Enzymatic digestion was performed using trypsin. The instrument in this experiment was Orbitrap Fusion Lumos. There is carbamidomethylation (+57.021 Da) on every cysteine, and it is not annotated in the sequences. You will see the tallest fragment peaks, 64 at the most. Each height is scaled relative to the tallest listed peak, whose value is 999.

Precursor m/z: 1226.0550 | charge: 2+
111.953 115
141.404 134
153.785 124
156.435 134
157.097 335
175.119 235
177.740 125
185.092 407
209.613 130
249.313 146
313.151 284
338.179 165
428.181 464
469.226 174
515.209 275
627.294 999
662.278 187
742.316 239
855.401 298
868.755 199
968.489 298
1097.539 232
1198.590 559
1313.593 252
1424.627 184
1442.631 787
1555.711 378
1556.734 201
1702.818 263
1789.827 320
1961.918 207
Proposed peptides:
#1 SPSQDFSFIEDTEILDSAMYR: 0.99
Formula: C107H159N25O39S
Calculated monoisotopic mass: 2450.0948 Da
Share of listed intensity explained: 78%
Bond coverage: 16 of 20
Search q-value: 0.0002
Precursor neutral mass: 2450.095 Da
Residues the ladder does not order: S1-P2, S3-D5, S17-A18
Fragment matches:
mz,ion
175.119,y1+
338.179,y2+
469.226,y3+
627.294,y5+
742.316,y6+
855.401,y7+
968.489,y8+
1097.539,y9+
1198.590,y10+
1313.593,y11+
1442.631,y12+
1555.711,y13+
1702.818,y14+
1789.827,y15+
185.092,b2+
515.209,b5+
662.278,b6+
1424.627,y12-H2O+
157.097,a2+
313.151,int PSQ